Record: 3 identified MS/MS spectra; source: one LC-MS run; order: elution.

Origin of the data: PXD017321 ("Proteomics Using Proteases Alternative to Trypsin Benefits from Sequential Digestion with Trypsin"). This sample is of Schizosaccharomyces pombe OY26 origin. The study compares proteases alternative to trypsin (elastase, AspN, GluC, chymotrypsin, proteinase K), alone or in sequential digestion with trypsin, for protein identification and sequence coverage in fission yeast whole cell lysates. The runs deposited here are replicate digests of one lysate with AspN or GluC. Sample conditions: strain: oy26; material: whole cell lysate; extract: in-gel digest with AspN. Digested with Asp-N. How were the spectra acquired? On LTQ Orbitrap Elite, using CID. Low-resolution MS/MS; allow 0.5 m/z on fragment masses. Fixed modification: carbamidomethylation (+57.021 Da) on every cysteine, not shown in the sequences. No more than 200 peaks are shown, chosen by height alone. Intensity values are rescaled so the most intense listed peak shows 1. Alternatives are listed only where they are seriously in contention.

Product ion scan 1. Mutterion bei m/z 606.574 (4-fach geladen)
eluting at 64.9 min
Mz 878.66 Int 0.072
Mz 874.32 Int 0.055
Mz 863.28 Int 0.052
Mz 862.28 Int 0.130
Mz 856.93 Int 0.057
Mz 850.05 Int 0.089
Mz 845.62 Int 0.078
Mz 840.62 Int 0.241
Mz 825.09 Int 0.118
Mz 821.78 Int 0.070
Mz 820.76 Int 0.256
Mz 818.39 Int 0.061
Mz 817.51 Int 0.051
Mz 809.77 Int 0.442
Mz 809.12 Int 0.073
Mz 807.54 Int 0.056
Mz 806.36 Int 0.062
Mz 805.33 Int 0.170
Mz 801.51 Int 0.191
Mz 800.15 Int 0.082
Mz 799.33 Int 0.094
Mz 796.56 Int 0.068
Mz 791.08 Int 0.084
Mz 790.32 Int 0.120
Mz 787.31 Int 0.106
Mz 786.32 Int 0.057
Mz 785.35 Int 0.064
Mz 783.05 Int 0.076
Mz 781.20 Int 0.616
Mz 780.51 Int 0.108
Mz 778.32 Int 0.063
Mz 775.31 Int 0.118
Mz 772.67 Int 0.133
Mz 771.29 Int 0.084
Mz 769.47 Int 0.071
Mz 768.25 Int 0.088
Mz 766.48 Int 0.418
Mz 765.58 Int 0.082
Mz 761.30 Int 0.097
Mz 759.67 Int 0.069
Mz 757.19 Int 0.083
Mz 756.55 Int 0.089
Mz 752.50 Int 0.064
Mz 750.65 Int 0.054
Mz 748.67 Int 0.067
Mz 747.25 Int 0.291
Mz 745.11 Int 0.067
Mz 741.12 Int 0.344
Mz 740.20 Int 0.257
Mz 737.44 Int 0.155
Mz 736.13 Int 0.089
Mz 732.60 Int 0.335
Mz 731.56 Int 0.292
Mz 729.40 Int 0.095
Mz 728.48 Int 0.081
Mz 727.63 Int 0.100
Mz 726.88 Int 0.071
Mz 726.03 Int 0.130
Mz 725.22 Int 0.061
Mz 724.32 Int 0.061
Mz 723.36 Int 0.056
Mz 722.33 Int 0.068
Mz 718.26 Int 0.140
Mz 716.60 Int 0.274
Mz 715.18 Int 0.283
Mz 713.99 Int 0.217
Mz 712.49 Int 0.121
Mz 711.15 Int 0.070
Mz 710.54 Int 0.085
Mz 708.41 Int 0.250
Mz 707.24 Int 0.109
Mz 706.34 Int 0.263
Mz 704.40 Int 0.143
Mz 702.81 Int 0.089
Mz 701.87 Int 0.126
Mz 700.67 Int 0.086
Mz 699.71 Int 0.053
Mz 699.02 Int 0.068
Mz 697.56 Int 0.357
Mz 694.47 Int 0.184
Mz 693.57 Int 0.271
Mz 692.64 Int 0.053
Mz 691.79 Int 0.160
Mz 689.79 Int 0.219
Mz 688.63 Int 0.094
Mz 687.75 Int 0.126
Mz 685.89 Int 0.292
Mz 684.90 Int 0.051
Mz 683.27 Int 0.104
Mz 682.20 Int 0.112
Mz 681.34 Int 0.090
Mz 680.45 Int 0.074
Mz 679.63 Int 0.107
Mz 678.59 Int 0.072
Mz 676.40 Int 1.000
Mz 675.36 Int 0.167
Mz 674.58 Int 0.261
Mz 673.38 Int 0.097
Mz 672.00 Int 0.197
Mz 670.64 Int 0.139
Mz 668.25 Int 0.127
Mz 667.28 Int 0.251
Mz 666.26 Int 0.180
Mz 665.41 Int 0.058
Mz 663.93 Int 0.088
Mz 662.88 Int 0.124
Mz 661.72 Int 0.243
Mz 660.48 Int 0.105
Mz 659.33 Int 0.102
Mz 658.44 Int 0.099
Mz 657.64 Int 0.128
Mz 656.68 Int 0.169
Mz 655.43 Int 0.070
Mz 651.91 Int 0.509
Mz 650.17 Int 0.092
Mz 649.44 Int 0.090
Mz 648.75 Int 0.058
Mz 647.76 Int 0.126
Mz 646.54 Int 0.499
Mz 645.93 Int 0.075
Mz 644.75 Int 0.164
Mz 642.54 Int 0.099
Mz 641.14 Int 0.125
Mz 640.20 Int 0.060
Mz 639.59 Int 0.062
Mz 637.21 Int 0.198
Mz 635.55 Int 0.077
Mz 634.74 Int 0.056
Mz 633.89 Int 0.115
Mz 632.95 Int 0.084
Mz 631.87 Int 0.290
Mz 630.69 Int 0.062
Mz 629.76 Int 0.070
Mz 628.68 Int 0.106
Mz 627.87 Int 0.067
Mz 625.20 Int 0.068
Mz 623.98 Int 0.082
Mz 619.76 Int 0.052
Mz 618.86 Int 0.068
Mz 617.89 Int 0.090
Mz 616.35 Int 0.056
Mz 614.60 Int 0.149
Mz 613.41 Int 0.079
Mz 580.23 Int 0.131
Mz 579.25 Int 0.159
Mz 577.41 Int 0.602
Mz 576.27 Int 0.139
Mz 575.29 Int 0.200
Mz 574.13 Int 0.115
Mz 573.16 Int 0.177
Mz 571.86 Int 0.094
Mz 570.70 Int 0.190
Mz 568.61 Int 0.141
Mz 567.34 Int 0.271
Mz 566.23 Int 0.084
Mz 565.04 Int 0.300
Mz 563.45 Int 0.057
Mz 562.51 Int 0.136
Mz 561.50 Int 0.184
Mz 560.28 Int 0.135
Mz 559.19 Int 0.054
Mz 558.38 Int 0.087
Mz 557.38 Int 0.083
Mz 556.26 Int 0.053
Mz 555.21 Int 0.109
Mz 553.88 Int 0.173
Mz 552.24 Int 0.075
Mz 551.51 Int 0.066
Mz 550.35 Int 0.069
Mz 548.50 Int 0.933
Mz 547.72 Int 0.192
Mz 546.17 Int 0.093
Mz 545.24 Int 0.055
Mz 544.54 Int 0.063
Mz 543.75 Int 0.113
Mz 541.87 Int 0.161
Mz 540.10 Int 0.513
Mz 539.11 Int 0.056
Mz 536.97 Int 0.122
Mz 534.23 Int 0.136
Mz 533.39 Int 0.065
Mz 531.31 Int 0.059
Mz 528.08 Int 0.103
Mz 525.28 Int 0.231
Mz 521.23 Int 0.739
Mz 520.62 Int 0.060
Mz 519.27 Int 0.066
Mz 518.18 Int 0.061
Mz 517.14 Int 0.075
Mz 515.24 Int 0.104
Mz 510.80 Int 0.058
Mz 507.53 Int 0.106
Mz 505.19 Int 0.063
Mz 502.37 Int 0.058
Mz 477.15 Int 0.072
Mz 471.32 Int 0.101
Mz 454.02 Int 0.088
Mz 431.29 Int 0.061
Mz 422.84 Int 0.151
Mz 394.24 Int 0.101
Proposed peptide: DRVFGTEGPLFNEQGKISTKAK isolated at M+1 (99%)
From protein: Ceramide very long chain fatty acid hydroxylase scs7 (scs7, O13846) | Residues: 326-347
Peak identities: 534.23 (y5), 732.60 (y13^2), 781.20 (y14^2), 521.23 (y14^3), 809.77 (y15^2), 540.10 (y15^3), 575.29 (b5), 805.33 (b7), 806.36 (b7 isotope)

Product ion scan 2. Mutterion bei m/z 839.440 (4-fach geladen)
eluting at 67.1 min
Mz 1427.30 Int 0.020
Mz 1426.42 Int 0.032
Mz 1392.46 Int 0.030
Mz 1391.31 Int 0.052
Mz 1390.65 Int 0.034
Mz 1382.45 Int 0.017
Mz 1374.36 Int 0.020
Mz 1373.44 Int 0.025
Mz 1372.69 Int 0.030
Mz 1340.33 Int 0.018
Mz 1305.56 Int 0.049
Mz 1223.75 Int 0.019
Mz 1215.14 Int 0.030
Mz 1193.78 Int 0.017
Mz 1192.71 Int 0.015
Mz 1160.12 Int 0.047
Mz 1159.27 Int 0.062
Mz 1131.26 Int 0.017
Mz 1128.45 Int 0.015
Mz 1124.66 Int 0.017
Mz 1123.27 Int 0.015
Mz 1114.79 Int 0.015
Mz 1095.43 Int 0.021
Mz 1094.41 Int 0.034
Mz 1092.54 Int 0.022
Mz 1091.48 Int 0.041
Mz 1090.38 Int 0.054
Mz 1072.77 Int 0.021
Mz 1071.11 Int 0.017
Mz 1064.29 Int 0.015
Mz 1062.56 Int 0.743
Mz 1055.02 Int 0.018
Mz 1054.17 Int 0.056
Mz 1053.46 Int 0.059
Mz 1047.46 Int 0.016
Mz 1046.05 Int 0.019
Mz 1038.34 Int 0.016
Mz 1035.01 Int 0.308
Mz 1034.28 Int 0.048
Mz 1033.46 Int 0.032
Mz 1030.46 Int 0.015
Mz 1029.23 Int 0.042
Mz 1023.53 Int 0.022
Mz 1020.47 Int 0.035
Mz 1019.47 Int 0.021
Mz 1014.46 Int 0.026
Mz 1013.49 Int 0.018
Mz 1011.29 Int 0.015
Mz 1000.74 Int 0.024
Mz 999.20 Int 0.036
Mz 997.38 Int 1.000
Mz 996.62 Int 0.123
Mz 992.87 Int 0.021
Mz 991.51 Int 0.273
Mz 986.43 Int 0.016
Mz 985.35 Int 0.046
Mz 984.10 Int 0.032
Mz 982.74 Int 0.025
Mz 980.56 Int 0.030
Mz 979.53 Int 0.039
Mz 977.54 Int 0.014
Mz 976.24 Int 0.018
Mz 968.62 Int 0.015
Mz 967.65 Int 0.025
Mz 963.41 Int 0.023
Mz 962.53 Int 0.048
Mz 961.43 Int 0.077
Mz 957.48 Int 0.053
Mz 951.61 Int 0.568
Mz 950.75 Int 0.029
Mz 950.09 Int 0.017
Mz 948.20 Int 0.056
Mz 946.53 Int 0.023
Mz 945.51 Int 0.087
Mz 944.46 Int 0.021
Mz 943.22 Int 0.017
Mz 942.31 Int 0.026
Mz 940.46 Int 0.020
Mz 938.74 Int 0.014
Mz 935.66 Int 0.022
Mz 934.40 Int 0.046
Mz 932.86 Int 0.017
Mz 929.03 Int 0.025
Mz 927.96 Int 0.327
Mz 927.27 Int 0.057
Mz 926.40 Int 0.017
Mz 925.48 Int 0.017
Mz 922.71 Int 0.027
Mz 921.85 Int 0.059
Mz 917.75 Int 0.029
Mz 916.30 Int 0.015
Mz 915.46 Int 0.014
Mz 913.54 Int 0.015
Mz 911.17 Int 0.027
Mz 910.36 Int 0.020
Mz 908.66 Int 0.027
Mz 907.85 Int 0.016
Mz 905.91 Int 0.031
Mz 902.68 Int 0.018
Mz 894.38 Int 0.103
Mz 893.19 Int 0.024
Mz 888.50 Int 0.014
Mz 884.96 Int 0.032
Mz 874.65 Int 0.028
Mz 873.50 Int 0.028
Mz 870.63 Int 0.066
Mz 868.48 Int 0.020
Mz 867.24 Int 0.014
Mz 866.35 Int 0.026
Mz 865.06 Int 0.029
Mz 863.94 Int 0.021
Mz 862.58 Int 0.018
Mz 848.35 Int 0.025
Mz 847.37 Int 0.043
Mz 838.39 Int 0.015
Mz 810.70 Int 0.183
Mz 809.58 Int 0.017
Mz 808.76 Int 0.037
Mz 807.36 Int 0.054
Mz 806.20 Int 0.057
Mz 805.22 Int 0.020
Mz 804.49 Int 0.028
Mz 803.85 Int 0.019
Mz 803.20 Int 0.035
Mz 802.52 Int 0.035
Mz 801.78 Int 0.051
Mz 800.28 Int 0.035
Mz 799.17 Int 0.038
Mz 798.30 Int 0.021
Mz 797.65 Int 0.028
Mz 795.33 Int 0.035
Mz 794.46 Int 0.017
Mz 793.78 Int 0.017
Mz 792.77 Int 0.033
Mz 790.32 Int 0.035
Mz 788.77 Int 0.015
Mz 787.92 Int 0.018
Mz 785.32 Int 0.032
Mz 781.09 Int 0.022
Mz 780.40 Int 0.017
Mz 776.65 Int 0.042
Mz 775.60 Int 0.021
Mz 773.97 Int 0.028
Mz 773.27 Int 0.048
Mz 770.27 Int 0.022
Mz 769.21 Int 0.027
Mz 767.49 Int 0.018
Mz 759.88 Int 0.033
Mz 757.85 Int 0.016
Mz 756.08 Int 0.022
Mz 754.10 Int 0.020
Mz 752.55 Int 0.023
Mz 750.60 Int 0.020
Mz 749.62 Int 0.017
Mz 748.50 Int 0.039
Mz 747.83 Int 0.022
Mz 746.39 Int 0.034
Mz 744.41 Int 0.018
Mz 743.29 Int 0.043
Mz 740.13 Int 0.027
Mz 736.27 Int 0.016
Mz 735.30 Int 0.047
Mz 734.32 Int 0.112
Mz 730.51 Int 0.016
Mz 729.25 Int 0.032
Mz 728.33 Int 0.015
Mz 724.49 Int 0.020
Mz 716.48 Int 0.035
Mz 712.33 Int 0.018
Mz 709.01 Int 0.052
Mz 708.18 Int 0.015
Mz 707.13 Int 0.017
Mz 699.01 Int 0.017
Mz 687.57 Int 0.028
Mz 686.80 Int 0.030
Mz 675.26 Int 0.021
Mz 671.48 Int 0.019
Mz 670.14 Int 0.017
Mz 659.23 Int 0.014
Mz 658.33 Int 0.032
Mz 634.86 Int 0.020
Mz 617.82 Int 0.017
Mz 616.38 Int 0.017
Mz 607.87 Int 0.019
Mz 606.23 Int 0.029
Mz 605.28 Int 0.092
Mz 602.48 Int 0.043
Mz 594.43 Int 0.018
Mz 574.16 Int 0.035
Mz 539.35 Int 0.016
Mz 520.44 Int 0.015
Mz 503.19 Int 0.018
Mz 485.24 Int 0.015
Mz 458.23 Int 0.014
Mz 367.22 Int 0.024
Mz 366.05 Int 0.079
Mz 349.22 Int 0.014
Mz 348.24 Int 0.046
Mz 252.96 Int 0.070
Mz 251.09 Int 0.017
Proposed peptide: DHLHATAYQGHPLGRTILGPKENIESLTRE isolated at M+1 (95%)
From protein: Probable mitochondrial-processing peptidase subunit beta (qcr1, Q9P7X1) | Residues: 160-189
Peak identities: 605.28 (y5), 734.32 (y6), 847.37 (y7), 961.43 (y8), 1090.38 (y9), 1372.69 (y12), 1062.56 (y19^2), 951.61 (y26^3), 1035.01 (y28^3), 252.96 (b2), 366.05 (b3), 574.16 (b5), 675.26 (b6), 1094.41 (b10), 991.51 (b18^2), 945.51 (y26-NH3^3 or y26-H2O^3), 367.22 (b3 isotope), 606.23 (y5 isotope), 735.30 (y6 isotope), 848.35 (y7 isotope), 962.53 (y8 isotope), 1091.48 (y9 isotope), 1095.43 (b10 isotope)

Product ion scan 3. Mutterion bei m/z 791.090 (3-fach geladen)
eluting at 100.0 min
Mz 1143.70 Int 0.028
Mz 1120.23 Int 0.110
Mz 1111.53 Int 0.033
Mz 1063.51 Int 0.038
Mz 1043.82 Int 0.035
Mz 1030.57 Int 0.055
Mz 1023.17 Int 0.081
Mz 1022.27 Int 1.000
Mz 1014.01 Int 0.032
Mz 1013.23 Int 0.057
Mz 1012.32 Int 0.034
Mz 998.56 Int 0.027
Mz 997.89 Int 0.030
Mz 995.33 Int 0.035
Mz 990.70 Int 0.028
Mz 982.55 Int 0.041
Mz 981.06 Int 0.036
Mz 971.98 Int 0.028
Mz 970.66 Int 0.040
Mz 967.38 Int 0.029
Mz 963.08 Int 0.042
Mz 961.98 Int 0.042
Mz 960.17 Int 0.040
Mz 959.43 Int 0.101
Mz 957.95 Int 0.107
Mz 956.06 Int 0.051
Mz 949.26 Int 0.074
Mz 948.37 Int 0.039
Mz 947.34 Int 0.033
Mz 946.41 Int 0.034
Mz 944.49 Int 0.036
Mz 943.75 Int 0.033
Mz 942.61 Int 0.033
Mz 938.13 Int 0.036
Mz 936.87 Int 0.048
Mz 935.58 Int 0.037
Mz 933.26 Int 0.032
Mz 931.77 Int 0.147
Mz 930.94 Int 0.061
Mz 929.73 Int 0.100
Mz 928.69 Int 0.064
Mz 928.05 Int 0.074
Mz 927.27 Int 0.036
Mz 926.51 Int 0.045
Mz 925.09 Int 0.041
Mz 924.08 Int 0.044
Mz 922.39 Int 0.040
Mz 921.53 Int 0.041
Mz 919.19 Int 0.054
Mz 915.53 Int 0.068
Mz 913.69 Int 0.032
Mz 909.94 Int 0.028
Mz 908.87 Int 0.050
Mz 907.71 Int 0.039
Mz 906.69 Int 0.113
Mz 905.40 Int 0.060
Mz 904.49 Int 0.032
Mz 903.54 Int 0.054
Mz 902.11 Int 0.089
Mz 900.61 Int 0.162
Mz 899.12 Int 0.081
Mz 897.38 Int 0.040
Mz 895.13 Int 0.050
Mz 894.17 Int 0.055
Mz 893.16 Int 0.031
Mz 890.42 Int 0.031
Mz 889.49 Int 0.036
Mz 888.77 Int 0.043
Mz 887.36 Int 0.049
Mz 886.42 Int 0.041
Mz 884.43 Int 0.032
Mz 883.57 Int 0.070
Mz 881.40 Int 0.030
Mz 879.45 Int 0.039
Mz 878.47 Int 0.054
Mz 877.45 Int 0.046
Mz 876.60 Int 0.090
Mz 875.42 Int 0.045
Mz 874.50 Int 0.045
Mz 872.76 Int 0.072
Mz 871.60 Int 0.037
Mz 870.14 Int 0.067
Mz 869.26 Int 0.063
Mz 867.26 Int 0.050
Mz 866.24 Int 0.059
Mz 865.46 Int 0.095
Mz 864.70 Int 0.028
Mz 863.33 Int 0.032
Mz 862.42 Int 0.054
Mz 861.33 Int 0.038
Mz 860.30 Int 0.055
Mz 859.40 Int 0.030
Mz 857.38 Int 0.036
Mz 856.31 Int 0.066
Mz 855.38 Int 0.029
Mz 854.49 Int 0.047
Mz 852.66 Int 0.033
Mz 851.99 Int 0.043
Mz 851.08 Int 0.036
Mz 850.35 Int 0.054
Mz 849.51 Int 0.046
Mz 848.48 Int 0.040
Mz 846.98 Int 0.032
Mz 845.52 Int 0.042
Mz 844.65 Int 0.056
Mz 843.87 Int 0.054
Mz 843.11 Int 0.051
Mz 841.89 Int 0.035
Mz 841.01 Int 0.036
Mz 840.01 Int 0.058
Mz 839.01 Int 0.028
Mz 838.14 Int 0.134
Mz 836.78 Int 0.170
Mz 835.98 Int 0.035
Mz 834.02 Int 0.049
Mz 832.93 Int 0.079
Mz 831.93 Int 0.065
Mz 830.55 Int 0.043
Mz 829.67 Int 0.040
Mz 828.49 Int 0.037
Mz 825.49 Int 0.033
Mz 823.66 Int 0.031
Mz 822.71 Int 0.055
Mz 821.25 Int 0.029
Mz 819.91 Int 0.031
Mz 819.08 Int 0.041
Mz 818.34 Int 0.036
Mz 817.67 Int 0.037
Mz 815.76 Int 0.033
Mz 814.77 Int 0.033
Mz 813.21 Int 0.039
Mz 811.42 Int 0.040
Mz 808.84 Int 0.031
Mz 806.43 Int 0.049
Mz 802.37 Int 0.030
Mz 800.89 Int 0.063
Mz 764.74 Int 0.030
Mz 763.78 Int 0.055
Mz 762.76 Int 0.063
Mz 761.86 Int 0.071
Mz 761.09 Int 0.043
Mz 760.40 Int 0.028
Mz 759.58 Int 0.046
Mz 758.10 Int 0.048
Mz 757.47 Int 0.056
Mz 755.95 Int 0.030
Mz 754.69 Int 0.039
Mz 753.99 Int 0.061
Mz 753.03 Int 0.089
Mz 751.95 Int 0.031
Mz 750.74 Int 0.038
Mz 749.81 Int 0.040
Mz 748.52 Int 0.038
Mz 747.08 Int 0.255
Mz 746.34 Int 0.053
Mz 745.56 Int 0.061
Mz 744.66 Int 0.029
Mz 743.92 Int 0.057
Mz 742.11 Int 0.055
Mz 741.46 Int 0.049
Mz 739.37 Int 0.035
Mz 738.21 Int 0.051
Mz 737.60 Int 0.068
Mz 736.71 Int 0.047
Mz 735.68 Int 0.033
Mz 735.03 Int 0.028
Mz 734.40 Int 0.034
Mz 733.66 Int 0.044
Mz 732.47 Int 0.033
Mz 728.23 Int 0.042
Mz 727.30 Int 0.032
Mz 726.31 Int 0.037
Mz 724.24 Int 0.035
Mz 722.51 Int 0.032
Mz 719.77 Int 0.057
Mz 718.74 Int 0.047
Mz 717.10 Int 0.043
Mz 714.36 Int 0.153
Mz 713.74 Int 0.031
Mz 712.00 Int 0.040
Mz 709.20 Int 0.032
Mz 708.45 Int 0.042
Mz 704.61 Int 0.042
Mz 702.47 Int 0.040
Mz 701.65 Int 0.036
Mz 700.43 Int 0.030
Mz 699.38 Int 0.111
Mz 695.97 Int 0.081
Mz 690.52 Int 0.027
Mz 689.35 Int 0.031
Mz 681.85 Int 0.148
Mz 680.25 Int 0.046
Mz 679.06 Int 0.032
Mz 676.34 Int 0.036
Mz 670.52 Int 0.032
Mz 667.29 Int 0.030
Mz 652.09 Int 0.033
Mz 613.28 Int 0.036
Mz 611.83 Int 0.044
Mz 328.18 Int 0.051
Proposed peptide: DTLSQRTVEIQSEIAKNEPVL isolated at M+1 (85%); else something else (15%)
From protein: Protein BZZ1 (bzz1, Q09746) | Residues: 251-271
Peak identities: 699.38 (y6), 1030.57 (b9), 836.78 (b15^2), 900.61 (b16^2), 957.95 (b17^2), 1022.27 (b18^2), 681.85 (b18^3), 714.36 (b19^3), 1120.23 (b20^2), 865.46 (y8-H2O), 700.43 (y6 isotope)